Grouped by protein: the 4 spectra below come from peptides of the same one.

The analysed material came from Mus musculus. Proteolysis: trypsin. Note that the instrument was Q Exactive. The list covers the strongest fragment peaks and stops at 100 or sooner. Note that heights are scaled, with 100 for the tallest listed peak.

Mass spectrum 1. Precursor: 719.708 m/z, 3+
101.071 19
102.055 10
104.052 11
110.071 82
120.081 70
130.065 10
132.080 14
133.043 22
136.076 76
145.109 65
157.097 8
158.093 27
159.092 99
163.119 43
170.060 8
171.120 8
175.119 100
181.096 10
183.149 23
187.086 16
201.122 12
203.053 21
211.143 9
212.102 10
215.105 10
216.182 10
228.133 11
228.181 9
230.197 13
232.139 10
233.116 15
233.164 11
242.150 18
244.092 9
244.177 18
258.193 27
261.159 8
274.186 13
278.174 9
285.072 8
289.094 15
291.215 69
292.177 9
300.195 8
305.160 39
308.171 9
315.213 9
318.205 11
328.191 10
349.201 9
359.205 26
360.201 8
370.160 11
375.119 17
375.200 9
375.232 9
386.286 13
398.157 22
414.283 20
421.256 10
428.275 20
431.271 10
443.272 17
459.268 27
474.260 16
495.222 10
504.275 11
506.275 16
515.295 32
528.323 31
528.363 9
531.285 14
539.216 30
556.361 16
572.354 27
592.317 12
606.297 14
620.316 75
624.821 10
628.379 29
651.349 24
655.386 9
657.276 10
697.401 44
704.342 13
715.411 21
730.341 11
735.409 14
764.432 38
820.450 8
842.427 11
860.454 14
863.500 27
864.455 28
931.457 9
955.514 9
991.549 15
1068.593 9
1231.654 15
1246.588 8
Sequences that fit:
  (itraq4)-IEQLSYC(cam)QQVLFETVR - 99%
Identified fragments:
y1	175.12
y2	274.19
y3	375.23
y4	504.28
y5	651.35
y6	764.43
y7	863.50
y8	991.55
b1	258.19
b3	515.30
b4	628.38
b5	715.41
y1-NH3	158.09
b5-H2O	697.40
b6-H2O	860.45
a1	230.20
Imm-Q	101.07
Imm-E	102.06
Imm-F	120.08
Imm-C(cam)	133.04
Imm-Y	136.08
cleaved tag	145.11

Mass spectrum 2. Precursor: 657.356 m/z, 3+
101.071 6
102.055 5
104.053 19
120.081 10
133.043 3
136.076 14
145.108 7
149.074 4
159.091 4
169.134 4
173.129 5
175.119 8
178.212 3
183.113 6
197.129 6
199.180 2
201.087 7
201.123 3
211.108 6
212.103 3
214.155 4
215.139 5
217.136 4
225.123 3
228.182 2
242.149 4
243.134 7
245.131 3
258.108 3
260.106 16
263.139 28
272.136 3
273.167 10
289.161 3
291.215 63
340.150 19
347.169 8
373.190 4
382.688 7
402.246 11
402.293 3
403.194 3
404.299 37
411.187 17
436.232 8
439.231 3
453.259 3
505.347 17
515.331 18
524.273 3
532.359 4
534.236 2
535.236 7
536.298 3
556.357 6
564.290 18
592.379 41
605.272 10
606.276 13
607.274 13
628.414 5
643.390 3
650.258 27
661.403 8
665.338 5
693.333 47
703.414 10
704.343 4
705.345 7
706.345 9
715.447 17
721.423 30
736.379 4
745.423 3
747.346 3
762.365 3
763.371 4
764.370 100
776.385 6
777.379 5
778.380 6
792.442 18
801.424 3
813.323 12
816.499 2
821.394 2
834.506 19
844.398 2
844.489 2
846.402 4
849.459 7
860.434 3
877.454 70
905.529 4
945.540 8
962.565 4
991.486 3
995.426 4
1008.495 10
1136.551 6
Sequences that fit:
  (itraq4)-QYQEALMQLESTLK(itraq4) - 99%
Identified fragments:
y1	291.22
y2	404.30
y3	505.35
y4	592.38
y5	721.42
y6	834.51
y7	962.57
b1	273.17
b2	436.23
b3	564.29
b4	693.33
b5	764.37
b6	877.45
b7	1008.50
b8	1136.55
y5-H2O	703.41
y6-H2O	816.50
y7-NH3	945.54
b5-NH3	747.35
b6-NH3	860.43
a3	536.30
a4	665.34
a5	736.38
a6	849.46
internal TL-H2O	197.13
internal EA	201.09
internal QL-CO	214.16
internal TL	215.14
internal LM-CO	217.14
internal LE-H2O	225.12
internal QL	242.15
internal LE	243.13
internal LM	245.13
internal QE	258.11
internal MQ	260.11
internal LMQ	373.19
Imm-Q	101.07
Imm-E	102.06
Imm-M	104.05
Imm-Y	136.08
cleaved tag	145.11

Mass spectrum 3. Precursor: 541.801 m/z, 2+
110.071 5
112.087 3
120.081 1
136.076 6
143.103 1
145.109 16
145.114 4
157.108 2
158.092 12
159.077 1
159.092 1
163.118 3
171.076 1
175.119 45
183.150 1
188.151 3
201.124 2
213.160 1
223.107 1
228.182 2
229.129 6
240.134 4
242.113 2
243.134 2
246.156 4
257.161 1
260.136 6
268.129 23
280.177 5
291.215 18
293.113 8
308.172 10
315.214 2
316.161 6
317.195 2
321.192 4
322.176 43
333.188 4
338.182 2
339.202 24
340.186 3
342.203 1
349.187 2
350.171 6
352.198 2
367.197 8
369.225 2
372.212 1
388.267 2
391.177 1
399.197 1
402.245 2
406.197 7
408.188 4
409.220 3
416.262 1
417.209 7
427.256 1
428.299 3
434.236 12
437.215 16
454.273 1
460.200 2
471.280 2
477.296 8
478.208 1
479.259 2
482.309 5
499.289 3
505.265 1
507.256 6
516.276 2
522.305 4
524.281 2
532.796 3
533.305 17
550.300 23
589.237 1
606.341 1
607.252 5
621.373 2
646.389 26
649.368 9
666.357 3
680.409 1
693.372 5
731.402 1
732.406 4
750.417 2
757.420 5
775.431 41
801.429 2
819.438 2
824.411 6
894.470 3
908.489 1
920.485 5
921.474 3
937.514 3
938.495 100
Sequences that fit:
  (itraq4)-YELVTSAR - 99%
Identified fragments:
y1	175.12
y2	246.16
y3	333.19
y4	434.24
y5	533.31
y6	646.39
y7	775.43
b1	308.17
b2	437.22
b3	550.30
b4	649.37
b5	750.42
b7	908.49
y1-H2O	157.11
y1-NH3	158.09
y2-NH3	229.13
y3-NH3	316.16
y4-NH3	417.21
y5-NH3	516.28
y7-H2O	757.42
b5-H2O	732.41
b6-H2O	819.44
a1	280.18
a2	409.22
a3	522.31
a4	621.37
prec-H2O 2+	532.80
internal ELV	342.20
Imm-R-NH3	112.09
Imm-Y	136.08
cleaved tag	145.11

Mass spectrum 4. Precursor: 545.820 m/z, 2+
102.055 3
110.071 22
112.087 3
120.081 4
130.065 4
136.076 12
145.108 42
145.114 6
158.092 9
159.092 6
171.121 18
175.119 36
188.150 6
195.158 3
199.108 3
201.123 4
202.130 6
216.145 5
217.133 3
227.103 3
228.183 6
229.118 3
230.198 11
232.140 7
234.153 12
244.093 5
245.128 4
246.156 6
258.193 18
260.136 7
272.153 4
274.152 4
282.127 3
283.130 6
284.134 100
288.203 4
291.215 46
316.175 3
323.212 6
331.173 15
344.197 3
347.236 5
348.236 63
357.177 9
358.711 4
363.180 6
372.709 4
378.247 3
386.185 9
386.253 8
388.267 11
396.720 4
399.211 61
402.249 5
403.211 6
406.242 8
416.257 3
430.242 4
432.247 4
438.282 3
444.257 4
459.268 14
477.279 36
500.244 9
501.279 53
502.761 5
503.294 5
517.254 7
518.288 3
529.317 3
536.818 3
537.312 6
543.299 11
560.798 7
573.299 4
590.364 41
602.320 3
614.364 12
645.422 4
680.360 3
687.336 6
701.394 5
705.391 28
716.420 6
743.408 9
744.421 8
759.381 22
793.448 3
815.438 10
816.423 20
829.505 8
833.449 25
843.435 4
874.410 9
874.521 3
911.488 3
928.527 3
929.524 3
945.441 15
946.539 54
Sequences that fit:
  (itraq4)-LQDIEGK(itraq4) - 99%
Identified fragments:
y1	291.22
y2	348.24
y3	477.28
y4	590.36
y5	705.39
y6	833.45
b1	258.19
b2	386.25
b3	501.28
b4	614.36
b5	743.41
y3-H2O	459.27
y5-H2O 2+	344.20
y6-H2O	815.44
y6-NH3	816.42
a1	230.20
prec-H2O 2+	536.82
prec-NH3 2+	537.31
internal QDI	357.18
Imm-E	102.06
cleaved tag	145.11

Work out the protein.
Cytochrome P450 20A1 (Cyp20a1, Q8BKE6).

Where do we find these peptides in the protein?
QYQEALMQLESTLK (223-236), IEQLSYCQQVLFETVR (320-335), LQDIEGK (346-352), YELVTSAR (444-451).

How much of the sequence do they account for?
10% of the protein: 45 of 462 residues.